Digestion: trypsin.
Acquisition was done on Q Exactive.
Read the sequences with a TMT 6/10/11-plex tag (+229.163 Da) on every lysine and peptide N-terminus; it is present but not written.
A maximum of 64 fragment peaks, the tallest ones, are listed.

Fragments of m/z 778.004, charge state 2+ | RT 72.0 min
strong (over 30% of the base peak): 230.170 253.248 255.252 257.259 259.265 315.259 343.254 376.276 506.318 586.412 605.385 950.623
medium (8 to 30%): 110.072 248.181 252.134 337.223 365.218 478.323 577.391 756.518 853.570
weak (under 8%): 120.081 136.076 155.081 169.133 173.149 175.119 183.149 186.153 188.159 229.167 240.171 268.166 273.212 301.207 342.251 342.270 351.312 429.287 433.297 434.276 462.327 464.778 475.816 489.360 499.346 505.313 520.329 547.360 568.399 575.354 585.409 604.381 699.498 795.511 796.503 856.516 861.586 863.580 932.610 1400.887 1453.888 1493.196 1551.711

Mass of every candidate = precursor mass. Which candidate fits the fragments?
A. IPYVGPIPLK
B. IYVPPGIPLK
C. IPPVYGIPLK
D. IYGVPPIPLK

Answer: B
In terms of matched b and y ions, the counts are 7 for A, 12 for B, 7 for C and 7 for D.

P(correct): 99%
Peaks accounted for: {"136.076": "Y immonium", "155.081": "internal PG", "230.170": "intact tag", "252.134": "internal PPG", "268.166": "internal PGI", "315.259": "a1", "343.254": "b1", "365.218": "internal PPGI", "376.276": "y1", "475.816": "y7(2+)", "478.323": "a2", "489.360": "y2", "506.318": "b2", "568.399": "y3-H2O", "575.354": "internal PPGIPL", "577.391": "a3", "586.412": "y3", "605.385": "b3", "699.498": "y4", "756.518": "y5", "853.570": "y6", "856.516": "b6", "950.623": "y7"}